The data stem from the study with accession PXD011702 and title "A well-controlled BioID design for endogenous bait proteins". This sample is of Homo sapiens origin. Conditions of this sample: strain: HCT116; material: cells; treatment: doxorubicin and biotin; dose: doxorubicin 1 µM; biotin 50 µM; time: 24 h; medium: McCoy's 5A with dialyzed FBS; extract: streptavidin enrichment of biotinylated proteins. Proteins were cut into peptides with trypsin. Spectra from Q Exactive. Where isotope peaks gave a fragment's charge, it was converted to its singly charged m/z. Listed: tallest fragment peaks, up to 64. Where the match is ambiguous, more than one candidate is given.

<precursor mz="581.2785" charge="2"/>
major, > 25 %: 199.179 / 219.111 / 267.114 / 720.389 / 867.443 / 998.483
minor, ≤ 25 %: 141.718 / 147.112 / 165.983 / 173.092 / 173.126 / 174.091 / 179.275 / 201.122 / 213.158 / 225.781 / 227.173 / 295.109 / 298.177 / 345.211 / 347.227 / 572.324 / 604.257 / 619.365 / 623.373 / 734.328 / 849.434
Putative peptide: YMEDYLTVK
Estimated probability: 99%
Chemical formula: C53H80N10O17S; Theoretical neutral mass: 1160.5424 Da; Precursor mass error: +0.1 ppm; Matched intensity: 59%; Bonds covered: 5 of 8; Protein: Protein arginine N-methyltransferase 1 (PRMT1, Q99873); Cleavage: one end was not made by the enzyme; Order not shown by the fragments: E3-D4, Y5-L6, T7-V8
Marked peaks:
ion	m/z
y1	147.112
int(TV-CO)	173.126
int(TV)	201.122
a2	267.114
b2	295.109
y3	347.227
y5	623.373
y6-H2O	720.389
y7-H2O	849.434
y7	867.443
y8	998.483